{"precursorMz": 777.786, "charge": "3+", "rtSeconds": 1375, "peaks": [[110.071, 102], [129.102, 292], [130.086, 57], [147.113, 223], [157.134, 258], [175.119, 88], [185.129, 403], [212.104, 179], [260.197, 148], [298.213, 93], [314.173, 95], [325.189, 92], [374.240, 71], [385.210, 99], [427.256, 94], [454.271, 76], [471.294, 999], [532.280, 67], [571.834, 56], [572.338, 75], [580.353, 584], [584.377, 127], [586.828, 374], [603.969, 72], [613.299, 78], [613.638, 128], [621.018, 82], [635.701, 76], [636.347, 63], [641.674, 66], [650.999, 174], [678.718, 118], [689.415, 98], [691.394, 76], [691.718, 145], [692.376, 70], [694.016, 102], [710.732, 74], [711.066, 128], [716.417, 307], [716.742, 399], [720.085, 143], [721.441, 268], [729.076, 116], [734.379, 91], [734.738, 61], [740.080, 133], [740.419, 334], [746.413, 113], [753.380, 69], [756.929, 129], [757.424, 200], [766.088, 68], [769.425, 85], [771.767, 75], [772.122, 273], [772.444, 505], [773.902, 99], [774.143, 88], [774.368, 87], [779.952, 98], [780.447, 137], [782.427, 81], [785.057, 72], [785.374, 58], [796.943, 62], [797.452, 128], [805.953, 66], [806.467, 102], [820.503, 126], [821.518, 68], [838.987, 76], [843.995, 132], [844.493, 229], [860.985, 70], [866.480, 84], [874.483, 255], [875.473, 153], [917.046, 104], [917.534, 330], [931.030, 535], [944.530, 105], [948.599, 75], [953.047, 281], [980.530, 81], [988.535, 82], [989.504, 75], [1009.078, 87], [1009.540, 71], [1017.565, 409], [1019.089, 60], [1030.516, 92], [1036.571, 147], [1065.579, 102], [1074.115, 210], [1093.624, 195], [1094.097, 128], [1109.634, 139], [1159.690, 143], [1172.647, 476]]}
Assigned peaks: y1 147.113 | y2 260.197 | y3 374.240 | y4 471.294 | y5 584.377 | y6 721.441 | y7 820.503 | y8 948.599 | y10 1159.690 | y10++ 580.353 | y13++ 779.952 | y14++ 843.995 | y15++ 917.534 | y16++ 953.047 | y17++ 1017.565 | y17+++ 678.718 | y18++ 1074.115 | y19++ 1109.634 | b2 185.129 | b3 298.213 | b4 427.256 | b10 1172.647 | b10++ 586.828 | b12++ 692.376 | b14++ 805.953 | b15++ 874.483 | b16++ 931.030 | b18++ 1036.571 | y1-H2O 129.102 | y1-NH3 130.086 | y4-NH3 454.271 | y10-NH3++ 571.834 | y16-NH3++ 944.530 | b14-H2O++ 796.943 | b14-NH3++ 797.452 | a2 157.134 | internal PN 212.104 | internal AIE 314.173 | internal IPN 325.189 | internal AIEA 385.210 | internal PNKVHI 689.415 | imm(H) 110.071 | y10-NH3++ M+1 572.338 | y13++ M+1 780.447 | y14++ M+1 844.493
Peptide candidates:
* LAIEAFKQRDPNKVHIPNIK (confidence 0.99)
Theoretical neutral mass: 2330.3223 Da
Share of listed intensity explained: 58%
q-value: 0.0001
Source protein: Carbon monoxide dehydrogenase (SAMN02745219_00985, A0A1M6DNM0)
Observed mass: 2330.336 Da

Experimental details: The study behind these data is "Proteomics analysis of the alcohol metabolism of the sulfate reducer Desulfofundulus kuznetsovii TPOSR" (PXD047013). Sampled organism(s): Desulfofundulus sp. TPOSR. Conditions of this sample: strain: TPOSR (DSM 110707); genome: GCF_011393055.1; material: cells; treatment: lactate (20 mM) as electron donor; time: mid-exponential phase. Enzymatic digestion was performed using trypsin. Instrument = Orbitrap Exploris 480; fragmentation = HCD.